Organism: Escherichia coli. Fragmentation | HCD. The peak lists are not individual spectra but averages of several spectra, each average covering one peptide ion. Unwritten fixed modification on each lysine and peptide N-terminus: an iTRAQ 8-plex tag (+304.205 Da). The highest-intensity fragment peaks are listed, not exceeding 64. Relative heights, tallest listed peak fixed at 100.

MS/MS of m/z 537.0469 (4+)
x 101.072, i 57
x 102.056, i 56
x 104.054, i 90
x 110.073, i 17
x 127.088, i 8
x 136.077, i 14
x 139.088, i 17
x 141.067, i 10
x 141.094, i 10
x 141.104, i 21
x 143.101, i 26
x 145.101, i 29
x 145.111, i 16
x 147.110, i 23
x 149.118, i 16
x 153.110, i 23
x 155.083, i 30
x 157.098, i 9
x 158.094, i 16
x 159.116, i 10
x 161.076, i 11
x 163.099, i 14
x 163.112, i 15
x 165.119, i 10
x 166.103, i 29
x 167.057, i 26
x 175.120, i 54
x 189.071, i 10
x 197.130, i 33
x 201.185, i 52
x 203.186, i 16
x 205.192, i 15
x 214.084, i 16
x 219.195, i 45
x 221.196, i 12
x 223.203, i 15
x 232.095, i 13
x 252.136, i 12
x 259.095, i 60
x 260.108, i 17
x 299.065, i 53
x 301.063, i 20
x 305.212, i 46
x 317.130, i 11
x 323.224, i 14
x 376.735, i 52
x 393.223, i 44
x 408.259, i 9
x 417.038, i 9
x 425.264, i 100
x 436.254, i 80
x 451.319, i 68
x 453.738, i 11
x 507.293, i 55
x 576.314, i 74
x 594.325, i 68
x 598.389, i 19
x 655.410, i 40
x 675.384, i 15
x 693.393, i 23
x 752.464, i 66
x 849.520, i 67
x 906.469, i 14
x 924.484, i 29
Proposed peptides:
1. MASVSSGMQLPPGFK	0.99
Mods: only the fixed ones | Elemental formula: C81[13C]14H157N23[15N]2O26S2 | Theoretical neutral mass: 2144.1583 Da | Explained intensity: 56% | Bonds covered: 10 of 14 | Protein: Nucleoid-associated protein YbaB (ybaB, P0A8B5) | Protein's organism: Escherichia coli | Order taken from the database: S5-G7, M8-L10
Peak annotations:
m/z 425.26: y5++
m/z 104.05: imm. M
m/z 436.25: b1+
m/z 576.31: b3-H2O+
m/z 451.32: y1+
m/z 594.33: b3+
m/z 849.52: y5+
m/z 752.46: y4+
m/z 101.07: imm. Q
m/z 507.29: b2+
m/z 376.74: y4++
m/z 305.21: whole tag
m/z 655.41: y3+
m/z 155.08: int PG
m/z 924.48: b7+
m/z 693.39: b4+
m/z 598.39: y2+
m/z 260.11: int MQ
m/z 214.08: int SSG-H2O
m/z 675.38: b4-H2O+
m/z 906.47: b7-H2O+
m/z 232.10: int SSG
m/z 252.14: int PPG
m/z 317.13: int GMQ
m/z 161.08: int GM-CO
m/z 189.07: int GM
m/z 408.26: a1+
m/z 127.09: int PG-CO